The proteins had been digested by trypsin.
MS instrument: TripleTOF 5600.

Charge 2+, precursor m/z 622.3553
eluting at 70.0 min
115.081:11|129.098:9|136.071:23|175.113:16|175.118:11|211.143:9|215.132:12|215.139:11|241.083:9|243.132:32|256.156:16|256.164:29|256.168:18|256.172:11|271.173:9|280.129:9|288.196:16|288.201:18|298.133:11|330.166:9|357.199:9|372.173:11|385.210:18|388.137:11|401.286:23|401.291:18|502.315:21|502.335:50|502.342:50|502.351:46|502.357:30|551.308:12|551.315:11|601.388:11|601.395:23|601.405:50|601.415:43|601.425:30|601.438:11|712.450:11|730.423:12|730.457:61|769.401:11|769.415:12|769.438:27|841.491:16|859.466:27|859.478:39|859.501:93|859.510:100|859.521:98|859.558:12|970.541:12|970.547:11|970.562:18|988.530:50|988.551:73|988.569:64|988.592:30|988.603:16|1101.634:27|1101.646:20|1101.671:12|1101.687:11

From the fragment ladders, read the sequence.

The 2+ precursor at m/z 622.3553 corresponds to a neutral mass of 1242.696 Da.

Beginning at water plus a proton (19.018), read the y ions from the C-terminus:
y1 175.118: +156.100 = R
y2 288.201: +113.083 = L/I
y3 401.286: +113.085 = L/I
y4 502.335: +101.049 = T
y5 601.405: +99.070 = V
y6 730.457: +129.052 = E
y8 988.530: +258.073 = perhaps E + E
y9 1101.634: +113.104 = L/I
Remainder from the last y ion to MH+: 142.07 = perhaps A + A

We read the b series from the N-terminus, starting from a proton (1.007):
b? 256.164: +255.157 = possibly R + V
b? 385.210: +129.046 = E

b 385.210 plus y 730.457 differs from the neutral mass plus two protons by 129.04 = E

Putting the steps together: [142.07]LEEEVTLLR. This is not a full sequence. Each L may be isoleucine.

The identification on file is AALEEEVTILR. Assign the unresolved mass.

Gap 142.07 -> AA (142.074)
Peptide mass: 1242.682 Da (calculated).

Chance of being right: 0.99
Assignments: 730.457 y6; 502.335 y4; 601.405 y5; 988.530 y8; 859.478 y7; 256.164 b3; 1101.634 y9; 401.286 y3; 288.201 y2; 385.210 b4; 841.491 y7-H2O; 551.308 y9^2+; 175.118 y1; 372.173 int. LEE; 388.137 int. EEE; 271.173 y2-NH3; 330.166 int. EVT